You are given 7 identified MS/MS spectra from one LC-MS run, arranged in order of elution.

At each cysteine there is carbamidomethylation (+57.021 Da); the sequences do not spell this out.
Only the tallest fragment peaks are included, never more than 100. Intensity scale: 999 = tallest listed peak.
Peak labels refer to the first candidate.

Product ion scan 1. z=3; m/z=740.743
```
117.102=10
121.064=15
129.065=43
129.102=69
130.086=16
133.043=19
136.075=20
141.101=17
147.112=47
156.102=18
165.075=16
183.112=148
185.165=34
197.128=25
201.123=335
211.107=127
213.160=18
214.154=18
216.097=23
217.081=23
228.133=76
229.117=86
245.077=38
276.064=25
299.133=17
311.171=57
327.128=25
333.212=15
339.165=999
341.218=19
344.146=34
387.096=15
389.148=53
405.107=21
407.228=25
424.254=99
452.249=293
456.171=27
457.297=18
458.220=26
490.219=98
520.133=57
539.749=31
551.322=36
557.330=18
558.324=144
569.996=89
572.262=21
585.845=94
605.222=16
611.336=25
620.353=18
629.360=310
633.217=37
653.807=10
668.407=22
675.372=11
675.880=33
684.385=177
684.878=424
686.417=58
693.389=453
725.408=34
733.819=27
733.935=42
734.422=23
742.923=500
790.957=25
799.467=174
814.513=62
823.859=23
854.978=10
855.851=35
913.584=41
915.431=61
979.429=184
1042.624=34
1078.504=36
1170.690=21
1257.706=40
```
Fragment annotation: 147.112 [y1 +K]; 333.212 [y3 +SV]; 558.324 [y6 +PGA]; 686.417 [y7 +K]; 814.513 [y8 +K]; 913.584 [y9 +V]; 457.297 [y9++]; 1042.624 [y10 +E]; 557.330 [y11++ +A]; 1170.690 [y12 +G]; 585.845 [y12++]; 1257.706 [y13 +S]; 629.360 [y13++]; 693.389 [y14++ +Q]; 742.923 [y15++ +V]; 799.467 [y16++ +L]; 129.102 [y1-H2O]; 130.086 [y1-NH3]; 668.407 [y7-H2O]; 620.353 [y13-H2O++]; 684.385 [y14-H2O++]; 684.878 [y14-NH3++]; 790.957 [y16-NH3++]; 854.978 [y17-NH3++]; 129.065 [internal GA]; 185.165 [internal LV-CO]; 201.123 [internal EV-CO]; 211.107 [internal EV-H2O]; 213.160 [internal LV]; 216.097 [internal SQ]; 228.133 [internal QV]; 229.117 [internal EV]; 341.218 [internal VQL]
What it could be:
1. [Carbamyl]-HSQVQLVQSGAEVKKPGASVK | very high

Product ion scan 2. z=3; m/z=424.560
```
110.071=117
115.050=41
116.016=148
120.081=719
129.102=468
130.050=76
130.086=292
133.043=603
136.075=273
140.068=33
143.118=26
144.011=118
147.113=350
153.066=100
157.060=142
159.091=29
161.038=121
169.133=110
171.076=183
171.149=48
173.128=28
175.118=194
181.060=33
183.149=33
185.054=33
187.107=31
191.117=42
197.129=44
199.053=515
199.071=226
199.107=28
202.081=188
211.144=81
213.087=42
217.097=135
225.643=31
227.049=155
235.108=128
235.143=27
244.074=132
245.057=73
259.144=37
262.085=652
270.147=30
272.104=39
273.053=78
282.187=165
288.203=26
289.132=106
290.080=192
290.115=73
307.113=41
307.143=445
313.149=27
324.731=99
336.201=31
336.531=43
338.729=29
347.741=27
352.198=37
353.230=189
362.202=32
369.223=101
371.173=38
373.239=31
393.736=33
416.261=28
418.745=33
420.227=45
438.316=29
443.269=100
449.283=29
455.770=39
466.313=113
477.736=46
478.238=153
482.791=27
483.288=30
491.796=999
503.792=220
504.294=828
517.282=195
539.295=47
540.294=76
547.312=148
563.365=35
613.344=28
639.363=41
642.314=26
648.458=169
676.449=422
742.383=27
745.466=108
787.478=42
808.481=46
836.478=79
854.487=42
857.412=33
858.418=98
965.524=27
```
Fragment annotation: 147.113 [y1 +K]; 307.143 [y2 +C]; 420.227 [y3 +L]; 517.282 [y4 +P]; 259.144 [y4++]; 393.736 [y6++ +RI]; 443.269 [y7++ +V]; 491.796 [y8++ +P]; 290.080 [b2 +CE]; 965.524 [b8]; 129.102 [y1-H2O]; 130.086 [y1-NH3]; 289.132 [y2-H2O]; 290.115 [y2-NH3]; 483.288 [y8-NH3++]; 547.312 [y9-H2O++]; 133.043 [a1]; 262.085 [a2]; 353.230 [internal PVR]; 371.173 [internal PLC]; 466.313 [internal PVRI]; 563.365 [internal PVRIP]; 676.449 [internal PVRIPL]
What it could be:
1. CEPVRIPLCK | very high

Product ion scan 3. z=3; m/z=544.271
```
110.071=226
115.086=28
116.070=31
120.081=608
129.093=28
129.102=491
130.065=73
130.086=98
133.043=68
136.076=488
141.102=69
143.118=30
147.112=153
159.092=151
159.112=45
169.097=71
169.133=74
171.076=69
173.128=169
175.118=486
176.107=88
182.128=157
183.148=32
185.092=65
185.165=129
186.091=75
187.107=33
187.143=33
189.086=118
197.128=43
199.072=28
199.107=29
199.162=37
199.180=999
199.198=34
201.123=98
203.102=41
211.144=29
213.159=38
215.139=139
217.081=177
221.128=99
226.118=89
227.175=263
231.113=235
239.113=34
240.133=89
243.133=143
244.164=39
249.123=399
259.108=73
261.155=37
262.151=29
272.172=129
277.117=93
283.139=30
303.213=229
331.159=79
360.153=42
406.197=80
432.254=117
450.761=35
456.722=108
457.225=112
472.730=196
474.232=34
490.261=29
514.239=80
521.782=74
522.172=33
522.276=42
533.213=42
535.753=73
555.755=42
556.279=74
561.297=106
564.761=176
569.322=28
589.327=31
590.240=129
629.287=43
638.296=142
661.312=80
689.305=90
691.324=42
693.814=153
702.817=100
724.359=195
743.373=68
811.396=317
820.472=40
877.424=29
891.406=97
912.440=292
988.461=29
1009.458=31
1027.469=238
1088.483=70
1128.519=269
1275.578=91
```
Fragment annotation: 175.118 [y1 +R]; 303.213 [y2 +K]; 432.254 [y3 +E]; 561.297 [y4 +E]; 724.359 [y5 +Y]; 811.396 [y6 +S]; 406.197 [y6++]; 912.440 [y7 +T]; 456.722 [y7++]; 1027.469 [y8 +D]; 514.239 [y8++]; 1128.519 [y9 +T]; 564.761 [y9++]; 1275.578 [y10 +F]; 638.296 [y10++]; 702.817 [y11++ +E]; 227.175 [b2 +LL]; 1009.458 [y8-H2O]; 555.755 [y9-H2O++]; 629.287 [y10-H2O++]; 693.814 [y11-H2O++]; 199.180 [a2]; 171.076 [internal TS-H2O]; 189.086 [internal TS]; 199.072 [internal TD-H2O]; 215.139 [internal LE-CO]; 217.081 [internal TD]; 221.128 [internal FT-CO]; 231.113 [internal FT-H2O]; 243.133 [internal LE]; 249.123 [internal FT]; 259.108 [internal EF-H2O]; 277.117 [internal EF]; 120.081 [imm F]; 136.076 [imm Y]; 457.225 [y7++ 13C]
What it could be:
1. LLEFTDTSYEEKR | very high

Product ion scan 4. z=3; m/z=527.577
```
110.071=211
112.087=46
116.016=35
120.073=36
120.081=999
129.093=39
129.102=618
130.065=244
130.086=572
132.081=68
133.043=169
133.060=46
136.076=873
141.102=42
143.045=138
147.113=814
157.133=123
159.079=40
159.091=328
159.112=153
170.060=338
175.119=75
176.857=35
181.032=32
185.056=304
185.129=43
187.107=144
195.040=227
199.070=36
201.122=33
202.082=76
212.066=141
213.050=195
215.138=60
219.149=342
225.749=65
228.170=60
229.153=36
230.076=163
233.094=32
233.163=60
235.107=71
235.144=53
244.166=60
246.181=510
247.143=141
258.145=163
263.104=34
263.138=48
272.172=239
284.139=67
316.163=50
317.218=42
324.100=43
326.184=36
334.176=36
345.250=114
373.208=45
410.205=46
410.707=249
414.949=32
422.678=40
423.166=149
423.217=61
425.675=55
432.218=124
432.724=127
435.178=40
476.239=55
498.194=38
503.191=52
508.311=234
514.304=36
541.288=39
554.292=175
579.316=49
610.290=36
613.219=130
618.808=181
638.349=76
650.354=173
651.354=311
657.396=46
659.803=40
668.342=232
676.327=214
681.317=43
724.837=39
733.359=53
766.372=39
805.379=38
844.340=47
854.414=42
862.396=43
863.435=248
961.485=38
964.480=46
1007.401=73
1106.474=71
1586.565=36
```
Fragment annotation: 147.113 [y1 +K]; 246.181 [y2 +V]; 345.250 [y3 +V]; 508.311 [y4 +Y]; 668.342 [y5 +C]; 854.414 [y6 +W]; 476.239 [y7++ +P]; 554.292 [y8++ +R]; 618.808 [y9++ +E]; 676.327 [y10++ +D]; 230.076 [b2 +DN]; 129.102 [y1-H2O]; 130.086 [y1-NH3]; 228.170 [y2-H2O]; 229.153 [y2-NH3]; 610.290 [y9-NH3++]; 724.837 [y11-NH3++]; 212.066 [b2-H2O]; 213.050 [b2-NH3]; 613.219 [b5-NH3]; 202.082 [a2]; 423.166 [internal CYV]; 112.087 [imm R-NH3]; 133.043 [imm C(cam)]; 136.076 [imm Y]; 159.091 [imm W]
What it could be:
1. DNDERPWCYVVK | very high

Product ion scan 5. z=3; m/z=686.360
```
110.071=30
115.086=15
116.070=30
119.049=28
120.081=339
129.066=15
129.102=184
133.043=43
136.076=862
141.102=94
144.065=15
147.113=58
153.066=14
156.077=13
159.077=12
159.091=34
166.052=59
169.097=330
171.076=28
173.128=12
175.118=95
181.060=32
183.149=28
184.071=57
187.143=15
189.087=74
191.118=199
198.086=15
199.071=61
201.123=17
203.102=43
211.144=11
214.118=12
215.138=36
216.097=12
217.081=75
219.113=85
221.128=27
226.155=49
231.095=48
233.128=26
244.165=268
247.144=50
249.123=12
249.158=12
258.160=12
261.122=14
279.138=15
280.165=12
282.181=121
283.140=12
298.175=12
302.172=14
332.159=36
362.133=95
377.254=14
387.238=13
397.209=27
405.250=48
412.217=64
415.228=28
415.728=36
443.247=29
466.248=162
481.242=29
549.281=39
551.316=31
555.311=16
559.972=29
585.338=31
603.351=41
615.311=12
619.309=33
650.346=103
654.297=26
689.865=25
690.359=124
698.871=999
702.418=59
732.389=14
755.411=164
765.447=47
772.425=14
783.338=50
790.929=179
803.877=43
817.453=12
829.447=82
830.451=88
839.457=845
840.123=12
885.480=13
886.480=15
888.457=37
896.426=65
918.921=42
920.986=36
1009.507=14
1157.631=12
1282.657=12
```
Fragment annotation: 175.118 [y1 +R]; 549.281 [y4 +CTI]; 888.457 [y7 +PLE]; 650.346 [y11++]; 698.871 [y12++ +P]; 755.411 [y13++ +L]; 790.929 [y14++ +A]; 839.457 [y15++ +P]; 559.972 [y15+++]; 920.986 [y16++ +Y]; 217.081 [b2 +DT]; 1282.657 [y11-NH3]; 689.865 [y12-H2O++]; 830.451 [y15-H2O++]; 199.071 [b2-H2O]; 362.133 [b3-H2O]; 189.087 [a2]; 141.102 [internal PA-CO]; 159.077 [internal SA]; 169.097 [internal PA]; 183.149 [internal LP-CO]; 187.143 [internal TI-CO]; 211.144 [internal LP]; 215.138 [internal TI]; 233.128 [internal YP-CO]; 261.122 [internal YP]; 282.181 [internal PAL]; 332.159 [internal YPA]; 133.043 [imm C(cam)]; 136.076 [imm Y]
What it could be:
1. DTYPALPPSARPLECTIR | high

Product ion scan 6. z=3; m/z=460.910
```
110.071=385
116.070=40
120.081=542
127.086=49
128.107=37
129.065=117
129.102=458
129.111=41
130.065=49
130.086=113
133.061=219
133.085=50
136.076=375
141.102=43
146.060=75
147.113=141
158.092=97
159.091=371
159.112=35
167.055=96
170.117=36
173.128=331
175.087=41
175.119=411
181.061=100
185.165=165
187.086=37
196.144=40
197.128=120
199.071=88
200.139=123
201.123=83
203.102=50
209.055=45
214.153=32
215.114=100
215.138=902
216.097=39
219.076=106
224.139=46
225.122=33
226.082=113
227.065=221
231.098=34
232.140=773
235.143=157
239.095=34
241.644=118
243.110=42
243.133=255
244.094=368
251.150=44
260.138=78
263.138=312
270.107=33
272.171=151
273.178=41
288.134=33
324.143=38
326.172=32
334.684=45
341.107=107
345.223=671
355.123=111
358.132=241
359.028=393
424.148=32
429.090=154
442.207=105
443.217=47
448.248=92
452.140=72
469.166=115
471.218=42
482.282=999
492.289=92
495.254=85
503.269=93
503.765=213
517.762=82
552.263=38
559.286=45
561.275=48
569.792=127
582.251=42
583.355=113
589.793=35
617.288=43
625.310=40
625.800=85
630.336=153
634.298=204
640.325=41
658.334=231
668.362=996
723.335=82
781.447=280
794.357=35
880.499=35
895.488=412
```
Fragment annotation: 175.119 [y1 +R]; 232.140 [y2 +G]; 345.223 [y3 +I]; 482.282 [y4 +H]; 241.644 [y4++]; 668.362 [y5 +W]; 334.684 [y5++]; 781.447 [y6 +L]; 895.488 [y7 +N]; 448.248 [y7++]; 569.792 [y9++ +DQ]; 243.133 [b2 +LE]; 158.092 [y1-NH3]; 215.114 [y2-NH3]; 326.172 [y5-NH3++]; 503.765 [y8-NH3++]; 561.275 [y9-NH3++]; 625.310 [y10-H2O++]; 625.800 [y10-NH3++]; 225.122 [b2-H2O]; 582.251 [b5-H2O]; 215.138 [a2]; 216.097 [internal DQ-CO]; 243.110 [internal QN]; 244.094 [internal DQ]; 251.150 [internal HI]; 324.143 [internal WH]; 358.132 [internal DQN]; 471.218 [internal DQNL]; 110.071 [imm H]; 159.091 [imm W]
What it could be:
1. LEDQNLWHIGR | high

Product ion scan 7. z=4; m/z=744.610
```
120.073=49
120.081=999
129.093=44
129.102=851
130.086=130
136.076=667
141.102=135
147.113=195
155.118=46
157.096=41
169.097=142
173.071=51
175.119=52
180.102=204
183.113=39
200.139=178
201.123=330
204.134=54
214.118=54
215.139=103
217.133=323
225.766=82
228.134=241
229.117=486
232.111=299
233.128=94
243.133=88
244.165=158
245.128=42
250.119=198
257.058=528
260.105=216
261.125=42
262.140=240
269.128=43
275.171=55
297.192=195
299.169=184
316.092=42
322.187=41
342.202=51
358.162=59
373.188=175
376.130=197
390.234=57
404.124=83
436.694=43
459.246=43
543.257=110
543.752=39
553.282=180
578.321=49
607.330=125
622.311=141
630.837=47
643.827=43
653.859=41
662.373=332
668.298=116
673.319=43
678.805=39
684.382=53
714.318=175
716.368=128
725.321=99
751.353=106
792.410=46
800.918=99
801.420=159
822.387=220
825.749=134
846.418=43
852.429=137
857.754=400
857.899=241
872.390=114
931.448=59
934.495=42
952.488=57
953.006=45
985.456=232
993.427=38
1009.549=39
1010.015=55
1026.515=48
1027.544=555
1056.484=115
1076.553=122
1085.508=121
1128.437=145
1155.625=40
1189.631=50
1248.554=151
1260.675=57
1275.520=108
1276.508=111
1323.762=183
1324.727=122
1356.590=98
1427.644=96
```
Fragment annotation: 147.113 [y1 +K]; 262.140 [y2 +D]; 390.234 [y3 +K]; 716.368 [y5 +YY]; 1027.544 [y8 +PTL]; 1155.625 [y9 +K]; 578.321 [y9++]; 662.373 [y11++ +PA]; 800.918 [y13++ +NY]; 952.488 [y16++ +GFV]; 1010.015 [y17++ +N[Deamidated]]; 857.754 [y22+++]; 129.102 [y1-H2O]; 130.086 [y1-NH3]; 1009.549 [y8-H2O]; 653.859 [y11-NH3++]; 792.410 [y13-NH3++]; 297.192 [internal PAK]; 668.298 [internal PSRPDN[Deamidated]]; 120.081 [imm F]; 136.076 [imm Y]; 801.420 [y13++ 13C]
What it could be:
1. CPFPSRPDN[Deamidated]GFVNYPAKPTLYYKDK | high
2. CPFPSRPDNGFVN[Deamidated]YPAKPTLYYKDK | very low

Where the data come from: The biological source of the sample is Homo sapiens. Recorded for this sample: material: urine; clinical group: healthy; extract: protein fraction (ultrafiltration retentate, digested); fraction: fraction 6; method: LC-MS/MS, Q Exactive. The spectra were recorded with HCD fragmentation.